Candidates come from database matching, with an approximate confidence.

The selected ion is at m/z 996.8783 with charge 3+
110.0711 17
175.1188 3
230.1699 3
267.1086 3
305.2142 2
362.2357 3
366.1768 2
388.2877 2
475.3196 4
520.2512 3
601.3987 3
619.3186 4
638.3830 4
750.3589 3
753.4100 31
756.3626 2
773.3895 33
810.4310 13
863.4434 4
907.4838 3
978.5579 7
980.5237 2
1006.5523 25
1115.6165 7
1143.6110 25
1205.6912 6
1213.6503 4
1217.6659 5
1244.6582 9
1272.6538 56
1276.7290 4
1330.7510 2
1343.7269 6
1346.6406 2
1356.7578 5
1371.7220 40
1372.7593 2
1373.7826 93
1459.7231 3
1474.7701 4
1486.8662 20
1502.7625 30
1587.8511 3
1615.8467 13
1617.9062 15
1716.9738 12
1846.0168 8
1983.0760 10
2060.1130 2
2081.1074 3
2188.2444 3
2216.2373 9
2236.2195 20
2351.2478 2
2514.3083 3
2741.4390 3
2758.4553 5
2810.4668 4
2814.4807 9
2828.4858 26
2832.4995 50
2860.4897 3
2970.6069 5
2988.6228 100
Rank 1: (+304.21)-GLYDGPVHEVMLPAK(+304.21)PGSGTQAR
Estimated confidence: 99%
Runners-up: -
Modified residues: a TMTpro tag on the N-terminus and a TMTpro tag on K15; Chemical formula: C120[13C]14H216N32[15N]4O38S; Calculated monoisotopic mass: 2987.6148 Da; Error: -0.6 ppm; Matched intensity: 82%; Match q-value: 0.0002; Protein match: Dihydropyrimidinase-related protein 4 (Dpysl4, Q62951); Organism: Rattus norvegicus; Precursor neutral mass: 2987.613 Da
Assignments: 110.0711 (Imm-H), 175.1188 (y1), 267.1086 (internal HE), 305.2142 (tag ion), 362.2357 (b1), 366.1768 (internal VHE), 475.3196 (b2), 601.3987 (internal PAK(+304.21)), 619.3186 (y6), 638.3830 (b3), 753.4100 (b4), 756.3626 (y8-NH3), 773.3895 (y8), 810.4310 (b5), 907.4838 (b6), 978.5579 (a7), 1006.5523 (b7), 1115.6165 (a8), 1143.6110 (b8), 1205.6912 (y9), 1244.6582 (a9), 1272.6538 (b9), 1276.7290 (y10), 1343.7269 (a10), 1356.7578 (y11-NH3), 1371.7220 (b10), 1373.7826 (y11), 1474.7701 (a11), 1486.8662 (y12), 1502.7625 (b11), 1587.8511 (a12), 1615.8467 (b12), 1617.9062 (y13), 1716.9738 (y14), 1846.0168 (y15), 1983.0760 (y16), 2188.2444 (a15), 2216.2373 (b15), 2236.2195 (y19), 2351.2478 (y20), 2514.3083 (y21), 2988.6228 (precursor)

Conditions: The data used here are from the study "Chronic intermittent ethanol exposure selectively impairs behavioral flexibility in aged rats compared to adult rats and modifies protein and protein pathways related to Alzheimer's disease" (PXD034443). Organism(s): Rattus norvegicus. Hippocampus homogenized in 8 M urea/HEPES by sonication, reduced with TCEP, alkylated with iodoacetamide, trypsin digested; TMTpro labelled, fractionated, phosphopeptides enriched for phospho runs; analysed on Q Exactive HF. Sample conditions: material: hippocampus; time: young adult (8 weeks old at start); tmt mix: ethanol gavage and water gavage rats; fraction: 8. Peptides were generated by digestion with trypsin. Spectrometer: Q Exactive HF.